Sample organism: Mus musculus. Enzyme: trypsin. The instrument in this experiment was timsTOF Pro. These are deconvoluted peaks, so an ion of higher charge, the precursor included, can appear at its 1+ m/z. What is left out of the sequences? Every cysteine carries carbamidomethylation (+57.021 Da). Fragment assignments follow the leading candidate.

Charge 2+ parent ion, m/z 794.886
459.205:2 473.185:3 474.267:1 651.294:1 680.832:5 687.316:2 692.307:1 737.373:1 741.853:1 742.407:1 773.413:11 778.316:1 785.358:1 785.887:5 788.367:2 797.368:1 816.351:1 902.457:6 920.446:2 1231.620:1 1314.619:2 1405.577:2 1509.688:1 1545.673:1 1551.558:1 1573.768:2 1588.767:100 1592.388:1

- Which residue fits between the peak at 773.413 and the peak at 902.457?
  Gap 129.044: glutamate (E), residue mass 129.043.

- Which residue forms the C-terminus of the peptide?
  It is lysine (K).

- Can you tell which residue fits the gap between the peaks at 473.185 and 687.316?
  The spacing of 214.131 matches lysine (K) with hydroxyisobutyrylation, whose residue mass is 214.132.

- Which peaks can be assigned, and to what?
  [(459.21, "internal EDK(hib)"), (473.19, "b4"), (474.27, "y5"), (680.83, "y12++"), (687.32, "b5"), (737.37, "y13++"), (773.41, "y8"), (785.89, "p-H2O++"), (788.37, "a6"), (816.35, "b6"), (902.46, "y9"), (1231.62, "y11"), (1314.62, "b11"), (1588.77, "p")]

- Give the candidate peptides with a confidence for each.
  DLEDK(hib)EGEIQAGAK (highly likely)

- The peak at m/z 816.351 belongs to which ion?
  mz=816.351; ion=b6; description=the first 6 residues (DLEDKE), charge 1+

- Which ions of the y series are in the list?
  y5, y8, y9, y11, y12 and y13.